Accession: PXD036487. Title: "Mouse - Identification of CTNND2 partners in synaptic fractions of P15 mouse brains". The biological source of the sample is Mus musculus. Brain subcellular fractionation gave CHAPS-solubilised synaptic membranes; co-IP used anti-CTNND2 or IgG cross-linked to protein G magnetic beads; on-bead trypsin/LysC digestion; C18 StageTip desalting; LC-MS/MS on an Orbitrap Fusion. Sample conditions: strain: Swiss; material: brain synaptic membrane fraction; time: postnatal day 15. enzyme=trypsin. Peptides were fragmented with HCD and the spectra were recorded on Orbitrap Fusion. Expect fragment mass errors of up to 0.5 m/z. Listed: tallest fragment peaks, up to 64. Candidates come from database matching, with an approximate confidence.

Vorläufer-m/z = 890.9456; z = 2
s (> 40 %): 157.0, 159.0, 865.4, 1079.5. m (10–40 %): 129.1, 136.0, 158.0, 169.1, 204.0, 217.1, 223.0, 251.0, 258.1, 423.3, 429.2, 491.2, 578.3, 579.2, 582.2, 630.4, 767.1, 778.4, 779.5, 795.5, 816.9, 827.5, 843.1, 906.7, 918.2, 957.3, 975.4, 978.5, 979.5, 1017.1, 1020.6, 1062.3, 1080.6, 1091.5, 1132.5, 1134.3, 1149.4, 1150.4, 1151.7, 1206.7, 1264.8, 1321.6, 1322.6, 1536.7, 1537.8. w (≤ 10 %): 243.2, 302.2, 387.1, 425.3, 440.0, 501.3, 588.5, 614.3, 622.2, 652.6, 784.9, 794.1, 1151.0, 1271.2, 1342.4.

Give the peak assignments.
157.0 y1-H2O, 217.1 a2, 302.2 b3, 491.2 y4, 578.3 y5, 579.2 y5+i, 614.3 b7-NH3, 778.4 y7, 779.5 y7+i, 865.4 y8, 978.5 y9, 1079.5 y10, 1080.6 y10+i, 1150.4 y11, 1321.6 y13, 1322.6 y13+i, 1536.7 y16, 1537.8 y16+i

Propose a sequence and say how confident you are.
LMGSAGNATISTVSSTQR
Assignment confidence: 0.99
Other candidates: nothing close

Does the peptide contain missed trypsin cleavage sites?
Count: 0.

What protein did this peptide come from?
Voltage-dependent L-type calcium channel subunit alpha-1C (Cacna1c, Q01815), residues 64 to 81.

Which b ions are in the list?
b3.

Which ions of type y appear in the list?
y4, y5, y7, y8, y9, y10, y11, y13 and y16.